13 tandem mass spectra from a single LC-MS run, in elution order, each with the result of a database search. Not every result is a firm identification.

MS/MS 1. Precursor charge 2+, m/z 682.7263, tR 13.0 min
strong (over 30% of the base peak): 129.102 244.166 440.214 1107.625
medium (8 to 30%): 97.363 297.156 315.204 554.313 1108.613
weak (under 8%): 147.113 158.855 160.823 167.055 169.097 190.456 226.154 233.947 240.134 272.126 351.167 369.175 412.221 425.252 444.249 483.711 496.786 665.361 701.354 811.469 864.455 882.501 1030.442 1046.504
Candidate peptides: not identified

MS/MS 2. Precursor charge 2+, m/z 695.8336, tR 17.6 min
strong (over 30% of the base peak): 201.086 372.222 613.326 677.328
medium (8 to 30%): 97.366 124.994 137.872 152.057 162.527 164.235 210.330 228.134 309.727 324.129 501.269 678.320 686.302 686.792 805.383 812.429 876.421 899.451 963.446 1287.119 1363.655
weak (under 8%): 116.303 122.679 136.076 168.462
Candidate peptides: no confident match

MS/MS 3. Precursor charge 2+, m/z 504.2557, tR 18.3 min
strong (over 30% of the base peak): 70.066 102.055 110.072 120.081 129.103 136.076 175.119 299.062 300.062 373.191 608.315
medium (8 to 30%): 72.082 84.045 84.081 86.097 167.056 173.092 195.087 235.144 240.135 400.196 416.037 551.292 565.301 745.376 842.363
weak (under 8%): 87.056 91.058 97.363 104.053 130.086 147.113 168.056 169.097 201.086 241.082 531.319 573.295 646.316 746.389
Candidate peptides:
* YVHGFSAAR (0.75)
* something else (0.25)
Ion assignments: 72.082 (imm. V); 110.072 (imm. H); 120.081 (imm. F); 136.076 (imm. Y); 175.119 (y1); 195.087 (internal HG); 235.144 (a2); 373.191 (y7++); 400.196 (b3); 551.292 (y5); 608.315 (y6); 745.376 (y7)

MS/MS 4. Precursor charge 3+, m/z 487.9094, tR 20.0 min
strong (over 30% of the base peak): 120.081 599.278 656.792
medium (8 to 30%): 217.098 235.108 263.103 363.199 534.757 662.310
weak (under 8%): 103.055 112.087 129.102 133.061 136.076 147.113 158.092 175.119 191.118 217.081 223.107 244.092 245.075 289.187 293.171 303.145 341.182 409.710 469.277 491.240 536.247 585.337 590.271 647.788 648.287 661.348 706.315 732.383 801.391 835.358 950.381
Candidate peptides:
* [+42.0106]-AGVNPYLVDNCVR (0.35)
* something else (0.65)
Ion assignments: 112.087 (imm. R-NH3); 136.076 (imm. Y); 158.092 (y1-NH3); 175.119 (y1); 409.710 (y7++); 491.240 (y4); 801.391 (y7-NH3)

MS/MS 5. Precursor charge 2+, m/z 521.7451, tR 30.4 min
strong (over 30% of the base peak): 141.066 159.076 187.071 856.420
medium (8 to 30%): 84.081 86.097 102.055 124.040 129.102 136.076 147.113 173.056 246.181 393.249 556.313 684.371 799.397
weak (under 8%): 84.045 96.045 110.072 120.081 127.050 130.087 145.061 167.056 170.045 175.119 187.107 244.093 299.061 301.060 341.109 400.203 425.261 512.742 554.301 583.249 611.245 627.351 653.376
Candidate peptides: none found

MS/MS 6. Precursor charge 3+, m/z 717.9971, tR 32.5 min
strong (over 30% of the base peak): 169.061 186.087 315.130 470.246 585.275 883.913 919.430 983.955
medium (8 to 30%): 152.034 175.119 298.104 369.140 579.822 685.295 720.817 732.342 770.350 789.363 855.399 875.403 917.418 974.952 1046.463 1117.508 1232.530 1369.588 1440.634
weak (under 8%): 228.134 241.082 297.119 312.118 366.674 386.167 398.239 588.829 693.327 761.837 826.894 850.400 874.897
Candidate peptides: not identified

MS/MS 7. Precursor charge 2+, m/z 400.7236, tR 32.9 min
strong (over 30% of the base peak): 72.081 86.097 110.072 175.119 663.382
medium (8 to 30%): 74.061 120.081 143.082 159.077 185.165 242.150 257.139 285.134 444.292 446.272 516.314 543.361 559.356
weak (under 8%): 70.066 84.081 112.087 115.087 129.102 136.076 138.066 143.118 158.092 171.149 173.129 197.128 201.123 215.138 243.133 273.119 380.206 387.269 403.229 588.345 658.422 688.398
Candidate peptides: unidentified

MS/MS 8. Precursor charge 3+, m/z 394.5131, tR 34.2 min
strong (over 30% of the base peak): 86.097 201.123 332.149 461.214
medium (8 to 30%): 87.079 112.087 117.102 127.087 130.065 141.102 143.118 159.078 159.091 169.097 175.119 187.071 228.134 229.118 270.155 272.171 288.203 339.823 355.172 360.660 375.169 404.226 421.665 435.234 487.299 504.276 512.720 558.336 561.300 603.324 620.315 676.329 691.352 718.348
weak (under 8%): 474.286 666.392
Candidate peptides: unassigned

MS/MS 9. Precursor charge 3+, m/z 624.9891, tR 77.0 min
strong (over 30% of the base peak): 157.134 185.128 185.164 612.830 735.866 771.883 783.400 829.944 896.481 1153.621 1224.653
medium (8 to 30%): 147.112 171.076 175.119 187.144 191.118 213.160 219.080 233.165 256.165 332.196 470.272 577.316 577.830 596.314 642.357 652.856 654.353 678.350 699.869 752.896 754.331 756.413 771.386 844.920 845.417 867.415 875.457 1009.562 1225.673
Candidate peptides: not identified

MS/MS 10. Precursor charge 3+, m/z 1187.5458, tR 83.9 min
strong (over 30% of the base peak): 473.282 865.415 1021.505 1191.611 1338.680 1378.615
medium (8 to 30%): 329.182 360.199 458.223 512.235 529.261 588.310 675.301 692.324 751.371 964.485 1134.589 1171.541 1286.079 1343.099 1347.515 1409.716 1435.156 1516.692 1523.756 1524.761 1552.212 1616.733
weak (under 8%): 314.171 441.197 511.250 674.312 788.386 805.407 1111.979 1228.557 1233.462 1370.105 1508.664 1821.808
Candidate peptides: no confident match

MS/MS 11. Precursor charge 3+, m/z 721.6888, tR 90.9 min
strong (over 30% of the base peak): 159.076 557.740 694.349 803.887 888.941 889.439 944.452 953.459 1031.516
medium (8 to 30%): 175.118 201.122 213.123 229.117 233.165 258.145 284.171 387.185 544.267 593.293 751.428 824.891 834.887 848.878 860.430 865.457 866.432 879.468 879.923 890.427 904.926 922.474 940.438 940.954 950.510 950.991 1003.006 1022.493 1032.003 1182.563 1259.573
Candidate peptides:
* TVGWISQWKEM(+15.99)LSDPQNK (0.40)
* something else (0.60)
Ion assignments: 201.122 (b2); 258.145 (b3); 803.887 (y13++); 860.430 (y14++); 944.452 (y15-H2O++); 953.459 (y15++); 1022.493 (y17-H2O++); 1031.516 (y17++)

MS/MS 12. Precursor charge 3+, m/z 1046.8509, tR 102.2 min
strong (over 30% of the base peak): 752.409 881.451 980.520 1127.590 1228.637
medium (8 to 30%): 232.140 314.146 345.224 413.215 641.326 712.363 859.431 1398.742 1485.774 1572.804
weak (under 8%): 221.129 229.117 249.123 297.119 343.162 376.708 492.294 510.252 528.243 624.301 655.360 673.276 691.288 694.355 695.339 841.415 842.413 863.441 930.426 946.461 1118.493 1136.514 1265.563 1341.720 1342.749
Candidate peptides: no confident match

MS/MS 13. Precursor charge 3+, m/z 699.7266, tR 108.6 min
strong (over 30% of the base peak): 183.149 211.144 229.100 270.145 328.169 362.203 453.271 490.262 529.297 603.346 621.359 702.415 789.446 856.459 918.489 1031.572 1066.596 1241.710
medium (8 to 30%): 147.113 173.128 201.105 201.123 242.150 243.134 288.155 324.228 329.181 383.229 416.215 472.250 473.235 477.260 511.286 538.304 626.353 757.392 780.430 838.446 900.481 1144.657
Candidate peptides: not identified

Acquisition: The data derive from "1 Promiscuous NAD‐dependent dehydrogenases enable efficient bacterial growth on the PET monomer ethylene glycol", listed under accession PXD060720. organism=Paracoccus denitrificans SD1. Conditions of this sample: material: cells. The peptides come from proteins digested with trypsin. The spectra come from Orbitrap Exploris 480, and fragmentation was by HCD.